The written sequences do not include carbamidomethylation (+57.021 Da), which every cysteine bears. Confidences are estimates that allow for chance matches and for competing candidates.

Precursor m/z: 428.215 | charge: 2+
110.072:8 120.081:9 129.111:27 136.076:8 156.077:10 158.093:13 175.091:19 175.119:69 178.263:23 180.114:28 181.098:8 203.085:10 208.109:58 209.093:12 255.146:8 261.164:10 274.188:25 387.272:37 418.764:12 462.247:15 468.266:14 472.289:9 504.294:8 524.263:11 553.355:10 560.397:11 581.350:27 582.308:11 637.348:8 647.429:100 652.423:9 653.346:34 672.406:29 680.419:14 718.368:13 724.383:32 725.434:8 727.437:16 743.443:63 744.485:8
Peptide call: MAAYLMR (95%)
Molecular formula: C37H62N10O9S2
Matched intensity: 23%
Cleavages seen: 4 of 6
From protein: Probable acriflavin resistance protein (Transporter protein) (RHE_CH03299, Q2K523)
Organism: Rhizobium etli
Neutral mass: 854.415 Da
Specificity: one end was not made by the enzyme
Order not fixed by the main ion series: Y4-M6
Marked peaks:
110.072 8 n/a
120.081 9 n/a
129.111 27 n/a
136.076 8 imm. Y
156.077 10 n/a
158.093 13 y1-NH3
175.091 19 a2
175.119 69 y1
178.263 23 n/a
180.114 28 n/a
181.098 8 n/a
203.085 10 b2
208.109 58 n/a
209.093 12 n/a
255.146 8 n/a
261.164 10 n/a
274.188 25 n/a
387.272 37 n/a
418.764 12 n/a
462.247 15 n/a
468.266 14 n/a
472.289 9 n/a
504.294 8 n/a
524.263 11 n/a
553.355 10 n/a
560.397 11 n/a
581.350 27 n/a
582.308 11 y4
637.348 8 n/a
647.429 100 n/a
652.423 9 n/a
653.346 34 y5
672.406 29 n/a
680.419 14 n/a
718.368 13 n/a
724.383 32 y6
725.434 8 n/a
727.437 16 n/a
743.443 63 n/a
744.485 8 n/a

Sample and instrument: Taxonomy: Rhizobium etli CFN 42. Cells lysed in urea/CHAPS, reduced, alkylated with IAA, ethanol-precipitated, lysines chemically acetylated, trypsin-digested, SDC removed; nano-LC-MS/MS on Orbitrap, MaxQuant label-free identification. Conditions of this sample: strain: CFN42; material: free-living cells; setting: free-living culture; time: 6 h growth; medium: minimal medium with ammonium chloride and succinate. The protein sample was treated with trypsin for digestion. Fragmentation: HCD; instrument: LTQ.